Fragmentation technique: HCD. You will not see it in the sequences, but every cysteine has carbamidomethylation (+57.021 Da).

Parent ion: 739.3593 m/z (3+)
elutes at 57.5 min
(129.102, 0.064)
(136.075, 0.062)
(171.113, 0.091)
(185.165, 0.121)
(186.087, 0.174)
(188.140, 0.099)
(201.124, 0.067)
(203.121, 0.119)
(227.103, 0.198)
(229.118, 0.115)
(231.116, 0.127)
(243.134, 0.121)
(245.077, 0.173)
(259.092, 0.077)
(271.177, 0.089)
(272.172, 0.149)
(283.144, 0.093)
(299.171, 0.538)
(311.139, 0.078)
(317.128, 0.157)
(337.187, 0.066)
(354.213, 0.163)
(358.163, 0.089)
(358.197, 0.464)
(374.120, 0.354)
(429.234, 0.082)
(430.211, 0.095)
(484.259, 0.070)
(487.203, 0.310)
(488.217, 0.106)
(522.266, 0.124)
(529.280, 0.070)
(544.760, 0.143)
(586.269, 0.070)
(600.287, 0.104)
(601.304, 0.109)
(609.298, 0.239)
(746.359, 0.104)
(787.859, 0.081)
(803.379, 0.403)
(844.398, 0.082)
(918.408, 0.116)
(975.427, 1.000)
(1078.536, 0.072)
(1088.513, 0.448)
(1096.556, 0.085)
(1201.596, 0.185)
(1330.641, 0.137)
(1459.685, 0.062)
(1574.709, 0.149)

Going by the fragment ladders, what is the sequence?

The precursor, m/z 739.3593 with charge state 3+, has neutral mass 2215.056 Da.

From the C-terminus, the y series, with water plus one proton (19.018) as its origin:
y2 272.172: +253.154 = a gap (could be P + R, in either order)
y4 522.266: +250.094 = a gap (could be S + Y, in either order)
y5 609.298: +87.032 = S
y6 746.359: +137.061 = H
y7 803.379: +57.020 = G
y8 918.408: +115.029 = D
y9 975.427: +57.019 = G
y10 1088.513: +113.086 = L/I
y11 1201.596: +113.083 = L/I
y12 1330.641: +129.045 = E
y13 1459.685: +129.044 = E
y14 1574.709: +115.024 = D
End of the y ladder to MH+: 641.35 = residues not identified by this step

The b ladder begins at 1.007 (a proton) and is read from the N-terminus:
b2 171.113: +170.106 = a gap (could be A + V, or G + L/I, in either order)
b3 299.171: +128.058 = Q
b4 430.211: +131.040 = M
b5 529.280: +99.069 = V

Given the precursor mass, the b ion at 529.280 and the y ion at 1574.709 break bonds that are 113.08 apart: L/I

These steps get as far as (170.106 Da)QMVLDEELLGDGHS(250.094 Da)(253.154 Da), leaving the gaps open. L is written for L/I.

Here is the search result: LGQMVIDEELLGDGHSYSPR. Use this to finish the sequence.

The gap of 170.106 is LG, calculated 170.106.
The gap of 250.094 is YS, calculated 250.095.
The gap of 253.154 is PR, calculated 253.154.
The peptide's calculated mass is 2215.058 Da.

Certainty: 0.99
Annotated peaks: 136.075 = immonium Y, 171.113 = b2, 186.087 = int. GQ, 201.124 = int. ID-CO, 203.121 = int. MV-CO, 229.118 = int. ID, 231.116 = int. MV, 243.134 = int. EL, 245.077 = int. DE, 259.092 = int. EE, 271.177 = a3, 272.172 = y2, 299.171 = b3, 317.128 = int. GQM, 358.163 = int. IDE, 374.120 = int. DEE, 430.211 = b4, 487.203 = int. IDEE, 488.217 = y9^2+, 522.266 = y4, 529.280 = b5, 544.760 = y10^2+, 601.304 = y11^2+, 609.298 = y5, 746.359 = y6, 787.859 = y14^2+, 803.379 = y7, 844.398 = y15^2+, 918.408 = y8, 975.427 = y9, 1088.513 = y10, 1201.596 = y11, 1330.641 = y12, 1459.685 = y13, 1574.709 = y14